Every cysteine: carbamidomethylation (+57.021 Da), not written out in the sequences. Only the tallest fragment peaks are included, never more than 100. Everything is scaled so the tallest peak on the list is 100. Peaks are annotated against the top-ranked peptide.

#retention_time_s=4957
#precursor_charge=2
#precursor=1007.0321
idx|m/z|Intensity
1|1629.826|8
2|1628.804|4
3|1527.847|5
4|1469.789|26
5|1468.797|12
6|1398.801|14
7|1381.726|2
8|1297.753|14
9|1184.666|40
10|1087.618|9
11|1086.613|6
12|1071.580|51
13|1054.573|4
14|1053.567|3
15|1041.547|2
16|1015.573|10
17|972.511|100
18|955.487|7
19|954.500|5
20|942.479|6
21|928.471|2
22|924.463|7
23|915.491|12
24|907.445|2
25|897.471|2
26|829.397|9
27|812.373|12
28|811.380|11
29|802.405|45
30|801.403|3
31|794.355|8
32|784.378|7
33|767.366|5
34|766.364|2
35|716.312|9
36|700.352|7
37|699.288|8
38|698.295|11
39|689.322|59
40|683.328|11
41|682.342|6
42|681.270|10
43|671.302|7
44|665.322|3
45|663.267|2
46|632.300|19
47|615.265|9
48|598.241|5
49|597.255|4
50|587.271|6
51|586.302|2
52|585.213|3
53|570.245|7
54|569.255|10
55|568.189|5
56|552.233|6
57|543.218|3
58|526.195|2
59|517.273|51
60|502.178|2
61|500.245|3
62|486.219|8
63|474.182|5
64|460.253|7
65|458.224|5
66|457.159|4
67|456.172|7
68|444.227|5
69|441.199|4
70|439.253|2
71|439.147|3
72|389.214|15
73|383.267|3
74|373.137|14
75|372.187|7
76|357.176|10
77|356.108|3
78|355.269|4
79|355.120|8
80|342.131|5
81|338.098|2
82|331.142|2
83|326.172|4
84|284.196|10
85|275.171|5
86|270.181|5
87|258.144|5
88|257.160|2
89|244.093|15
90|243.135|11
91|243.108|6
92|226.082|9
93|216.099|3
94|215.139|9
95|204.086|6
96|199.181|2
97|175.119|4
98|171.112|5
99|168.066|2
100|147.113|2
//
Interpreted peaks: y1 147.113 | GI internal 171.112 | a2 215.139 | EN-CO internal 216.099 | EN-H2O internal 226.082 | NQ internal 243.108 | b2 243.135 | EN internal 244.093 | y2-H2O 257.160 | y2-NH3 258.144 | LVG internal 270.181 | y2 275.171 | GIL internal 284.196 | b3 357.176 | y3-NH3 372.187 | ENE internal 373.137 | LLVG internal 383.267 | y3 389.214 | a4 458.224 | y4 460.253 | NEET internal 474.182 | b4 486.219 | y5-NH3 500.245 | ENEE internal 502.178 | y5 517.273 | a5 587.271 | b5-H2O 597.255 | b5-NH3 598.241 | b5 615.265 | y6 632.300 | y7 689.322 | b6-H2O 698.295 | b6-NH3 699.288 | b6 716.312 | a7 801.403 | y8 802.405 | b7-H2O 811.380 | b7-NH3 812.373 | b7 829.397 | y9 915.491 | b8-H2O 924.463 | b8 942.479 | y10-NH3 955.487 | y10 972.511 | b9 1041.547 | y11 1071.580 | y12 1184.666 | y13 1297.753 | y14 1398.801 | y15 1527.847
Peptide matches:
#1 LENEETLLVGILGN[Deamidated]GANQK - secure
Elemental formula: C86H145N23O32
Calculated mass: 2012.0426 Da
Precursor mass error: +3.5 ppm
Share of listed intensity explained: 72%
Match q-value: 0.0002
Neutral mass: 2012.050 Da

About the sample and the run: The material is from Dreissena polymorpha. Proteolysis: trypsin. MS used: Q Exactive HF.